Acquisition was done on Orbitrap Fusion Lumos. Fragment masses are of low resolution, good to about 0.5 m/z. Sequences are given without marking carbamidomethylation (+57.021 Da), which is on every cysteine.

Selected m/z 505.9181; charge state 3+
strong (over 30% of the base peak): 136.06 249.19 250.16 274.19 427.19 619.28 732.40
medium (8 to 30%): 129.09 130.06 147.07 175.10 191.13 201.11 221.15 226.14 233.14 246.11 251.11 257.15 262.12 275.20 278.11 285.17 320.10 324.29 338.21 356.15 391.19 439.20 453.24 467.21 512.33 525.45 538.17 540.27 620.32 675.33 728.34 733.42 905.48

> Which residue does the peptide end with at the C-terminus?
K (lysine).

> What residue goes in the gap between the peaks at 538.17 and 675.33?
Gap of 137.16 observed, consistent with residue mass 137.06 for histidine (H).

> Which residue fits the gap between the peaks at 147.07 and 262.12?
A difference of 115.05 is observed; it matches aspartate (D), residue mass 115.03.

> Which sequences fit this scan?
(-17.03)-QHAFAHIESHLDK
Confidence: confident
Could also be: none in contention

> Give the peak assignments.
147.07 is y1 | 262.12 is y2 | 512.33 is y4 | 728.34 is y6 | 525.45 is y9^2+ | 249.19 is b2 | 320.10 is b3 | 467.21 is b4 | 538.17 is b5 | 675.33 is b6 | 338.21 is b6^2+ | 129.09 is y1-18 | 130.06 is y1-17 | 221.15 is a2 | 439.20 is a4 | 619.28 is b11-18^2+ or b11-17^2+

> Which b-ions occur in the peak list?
b2, b3, b4, b5 and b6.